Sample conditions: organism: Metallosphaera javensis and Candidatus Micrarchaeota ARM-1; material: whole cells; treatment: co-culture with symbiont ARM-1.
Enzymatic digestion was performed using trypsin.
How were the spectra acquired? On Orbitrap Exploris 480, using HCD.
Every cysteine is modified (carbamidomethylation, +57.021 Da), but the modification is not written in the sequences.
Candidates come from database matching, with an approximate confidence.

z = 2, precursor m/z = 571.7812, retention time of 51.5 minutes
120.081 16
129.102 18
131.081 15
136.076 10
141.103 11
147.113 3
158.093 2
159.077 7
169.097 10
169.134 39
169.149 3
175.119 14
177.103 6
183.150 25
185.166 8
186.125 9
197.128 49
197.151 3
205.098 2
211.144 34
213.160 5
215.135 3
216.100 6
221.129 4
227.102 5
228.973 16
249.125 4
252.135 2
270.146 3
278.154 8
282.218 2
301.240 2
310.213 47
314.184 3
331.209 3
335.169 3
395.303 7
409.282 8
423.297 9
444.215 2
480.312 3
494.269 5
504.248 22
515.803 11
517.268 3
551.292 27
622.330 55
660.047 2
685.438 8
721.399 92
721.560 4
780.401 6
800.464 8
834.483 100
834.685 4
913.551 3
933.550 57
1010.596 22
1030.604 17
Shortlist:
  SAGFYIPEMK - 0.90
Chemical formula: C53H79N11O15S
Theoretical neutral mass: 1141.5478 Da
Annotation:
- 120.081: imm(F)
- 129.102: y1-18
- 131.081: a2
- 136.076: imm(Y)
- 147.113: y1
- 159.077: b2
- 216.100: b3
- 278.154: y2
- 504.248: y4
- 780.401: y6